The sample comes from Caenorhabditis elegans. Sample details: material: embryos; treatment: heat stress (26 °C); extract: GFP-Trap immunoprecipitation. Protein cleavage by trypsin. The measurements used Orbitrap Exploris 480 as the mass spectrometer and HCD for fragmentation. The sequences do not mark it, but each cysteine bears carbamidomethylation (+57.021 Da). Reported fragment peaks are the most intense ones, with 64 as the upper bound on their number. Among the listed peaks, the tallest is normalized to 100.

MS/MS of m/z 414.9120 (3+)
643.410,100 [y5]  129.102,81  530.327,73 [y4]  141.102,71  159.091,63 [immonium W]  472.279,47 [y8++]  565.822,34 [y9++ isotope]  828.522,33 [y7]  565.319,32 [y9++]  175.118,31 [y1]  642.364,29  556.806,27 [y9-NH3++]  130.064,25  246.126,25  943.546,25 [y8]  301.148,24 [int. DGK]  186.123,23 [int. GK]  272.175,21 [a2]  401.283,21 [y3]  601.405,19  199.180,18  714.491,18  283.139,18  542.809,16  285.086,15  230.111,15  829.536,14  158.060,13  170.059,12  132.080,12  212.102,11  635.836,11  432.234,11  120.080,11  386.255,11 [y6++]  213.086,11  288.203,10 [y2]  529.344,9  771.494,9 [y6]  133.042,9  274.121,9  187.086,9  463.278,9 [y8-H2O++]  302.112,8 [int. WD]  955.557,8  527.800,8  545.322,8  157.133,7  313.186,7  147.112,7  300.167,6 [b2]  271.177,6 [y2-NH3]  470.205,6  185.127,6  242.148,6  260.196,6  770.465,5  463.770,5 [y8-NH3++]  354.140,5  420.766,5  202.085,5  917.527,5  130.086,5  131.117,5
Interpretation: IWDGKIEILR
Conf.: near certain, 99%
Other contenders: none close
Mods: none
Formula: C58H95N15O15
Monoisotopic mass: 1241.7132 Da
Precursor neutral mass: 1241.714 Da